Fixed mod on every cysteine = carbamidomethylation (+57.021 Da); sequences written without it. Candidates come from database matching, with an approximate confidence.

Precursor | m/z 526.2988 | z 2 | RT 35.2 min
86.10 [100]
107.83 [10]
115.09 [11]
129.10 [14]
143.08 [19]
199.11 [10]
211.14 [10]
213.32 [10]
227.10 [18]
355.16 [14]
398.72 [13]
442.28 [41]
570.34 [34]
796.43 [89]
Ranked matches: {"AALPEQPVAR": "strong"}
Elemental formula: C46H78N14O14
Calculated monoisotopic mass: 1050.5822 Da
Share of listed intensity explained: 91%
Bond coverage: 4 of 9
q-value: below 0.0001
Protein: Aspartyl/glutamyl-tRNA(Asn/Gln) amidotransferase subunit B (gatB, A0AAJ5VEL0)
Residues whose order the peaks leave open: P4-E5, P7-R10
Ions assigned:
86.10 → Imm-L/I
115.09 → a2
143.08 → b2
199.11 → PE-CO internal
211.14 → LP internal
227.10 → PE internal
355.16 → PEQ internal
398.72 → y7^2+
442.28 → y4
570.34 → y5
796.43 → y7

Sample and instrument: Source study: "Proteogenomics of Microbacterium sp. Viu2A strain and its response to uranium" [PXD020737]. The sample is from Microbacterium sp. The sample: strain: Viu2A. Peptides were generated by digestion with trypsin. MS/MS acquired on Q Exactive HF.